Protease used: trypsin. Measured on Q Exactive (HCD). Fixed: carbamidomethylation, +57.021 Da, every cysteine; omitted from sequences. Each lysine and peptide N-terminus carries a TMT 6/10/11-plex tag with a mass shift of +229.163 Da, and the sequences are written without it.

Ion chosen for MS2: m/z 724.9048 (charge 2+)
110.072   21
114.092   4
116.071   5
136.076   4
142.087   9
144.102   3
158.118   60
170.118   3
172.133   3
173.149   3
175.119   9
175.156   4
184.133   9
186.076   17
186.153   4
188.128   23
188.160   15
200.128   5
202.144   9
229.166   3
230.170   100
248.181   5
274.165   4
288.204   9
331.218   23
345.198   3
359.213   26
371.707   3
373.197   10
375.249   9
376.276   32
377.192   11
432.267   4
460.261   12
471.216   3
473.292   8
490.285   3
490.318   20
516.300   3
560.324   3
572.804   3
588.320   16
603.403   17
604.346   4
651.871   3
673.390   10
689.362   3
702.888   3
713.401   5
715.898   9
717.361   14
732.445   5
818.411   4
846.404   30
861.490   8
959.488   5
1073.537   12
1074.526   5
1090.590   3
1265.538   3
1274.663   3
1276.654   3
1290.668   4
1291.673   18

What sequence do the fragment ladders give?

From precursor m/z 724.9048 and charge 2+, the neutral mass comes to 1447.795 Da.

y ions in order from the C-terminus, measured from water plus a proton (19.018):
y1 376.276: +357.258 = K(+229.16)
y2 490.318: +114.042 = N
y3 603.403: +113.085 = L/I
y4 732.445: +129.042 = E
y5 861.490: +129.045 = E
y7 1090.590: +229.100 = perhaps Q + T (order unknown)
Intact peptide (MH+) less the final y ion: 358.21 = E with the terminal +229.16

Start at 1.007 (a proton) and follow the b series from the N-terminus:
b1 359.213: +358.206 = E with the terminal +229.16
b2 460.261: +101.048 = T
b3 588.320: +128.059 = Q
b4 717.361: +129.041 = E
b5 846.404: +129.043 = E
b6 959.488: +113.084 = L/I
b7 1073.537: +114.049 = N
Subtract the last b ion from the whole peptide (MH+, less water): 357.25 = K(+229.16)

The peptide comes out as ETQEELNK, calculated mass 1447.792 Da. These steps cannot tell L from I.

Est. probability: 0.99
Interpreted peaks:
intact tag: 230.17
a1: 331.22
b1: 359.21
y1: 376.28
a2: 432.27
b2: 460.26
y2-17: 473.29
y2: 490.32
a3: 560.32
b3: 588.32
y3: 603.40
a4: 689.36
p-18^2+: 715.90
b4: 717.36
y4: 732.45
a5: 818.41
b5: 846.40
y5: 861.49
b6: 959.49
b7: 1073.54
y7: 1090.59